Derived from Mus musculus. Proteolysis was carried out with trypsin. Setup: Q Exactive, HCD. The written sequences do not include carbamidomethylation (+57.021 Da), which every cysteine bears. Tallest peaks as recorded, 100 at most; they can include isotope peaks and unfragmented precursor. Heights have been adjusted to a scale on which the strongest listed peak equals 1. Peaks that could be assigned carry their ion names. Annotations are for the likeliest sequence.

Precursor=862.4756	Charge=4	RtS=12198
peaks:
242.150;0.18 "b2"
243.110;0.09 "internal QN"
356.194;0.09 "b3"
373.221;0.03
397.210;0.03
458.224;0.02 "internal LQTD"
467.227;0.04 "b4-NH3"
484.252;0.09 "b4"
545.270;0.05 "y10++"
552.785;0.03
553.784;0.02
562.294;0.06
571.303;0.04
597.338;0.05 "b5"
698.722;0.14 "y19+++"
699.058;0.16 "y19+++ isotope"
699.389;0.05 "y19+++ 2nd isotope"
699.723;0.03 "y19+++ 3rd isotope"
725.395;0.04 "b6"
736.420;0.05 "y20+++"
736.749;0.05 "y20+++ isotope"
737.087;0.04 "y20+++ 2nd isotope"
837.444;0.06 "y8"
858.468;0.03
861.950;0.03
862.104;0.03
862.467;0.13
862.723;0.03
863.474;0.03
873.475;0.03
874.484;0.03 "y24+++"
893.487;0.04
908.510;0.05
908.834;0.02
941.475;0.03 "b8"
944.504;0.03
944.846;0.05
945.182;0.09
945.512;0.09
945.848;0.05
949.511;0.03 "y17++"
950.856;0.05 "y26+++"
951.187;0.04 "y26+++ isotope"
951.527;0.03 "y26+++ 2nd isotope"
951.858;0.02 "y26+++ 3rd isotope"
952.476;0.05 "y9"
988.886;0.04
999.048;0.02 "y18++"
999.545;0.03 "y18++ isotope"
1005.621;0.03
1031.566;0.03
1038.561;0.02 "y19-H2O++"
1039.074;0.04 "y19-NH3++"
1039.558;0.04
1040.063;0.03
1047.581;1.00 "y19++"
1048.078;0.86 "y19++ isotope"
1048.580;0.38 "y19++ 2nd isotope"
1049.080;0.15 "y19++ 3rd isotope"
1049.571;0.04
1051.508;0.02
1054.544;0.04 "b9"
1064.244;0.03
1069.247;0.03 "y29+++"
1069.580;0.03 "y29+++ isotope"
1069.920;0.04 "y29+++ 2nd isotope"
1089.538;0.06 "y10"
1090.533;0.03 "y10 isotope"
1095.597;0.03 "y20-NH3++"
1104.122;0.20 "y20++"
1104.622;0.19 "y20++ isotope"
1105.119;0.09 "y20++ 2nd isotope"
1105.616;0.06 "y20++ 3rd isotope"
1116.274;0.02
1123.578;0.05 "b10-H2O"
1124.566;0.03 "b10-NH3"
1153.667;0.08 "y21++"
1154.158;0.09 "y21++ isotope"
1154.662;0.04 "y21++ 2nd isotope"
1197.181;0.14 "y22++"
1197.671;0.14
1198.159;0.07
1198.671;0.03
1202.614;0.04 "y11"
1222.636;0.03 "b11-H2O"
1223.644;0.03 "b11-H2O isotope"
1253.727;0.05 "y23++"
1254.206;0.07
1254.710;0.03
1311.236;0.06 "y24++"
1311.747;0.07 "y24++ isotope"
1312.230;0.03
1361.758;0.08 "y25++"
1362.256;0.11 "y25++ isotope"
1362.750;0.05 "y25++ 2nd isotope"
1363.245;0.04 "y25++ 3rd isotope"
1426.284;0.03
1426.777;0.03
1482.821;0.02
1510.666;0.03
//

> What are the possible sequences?
1) LQNQLQTDLSVIPVINRAQIIHDSFNLASAK: high, 99%

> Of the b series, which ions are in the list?
b2, b3, b4, b5, b6, b8 and b9.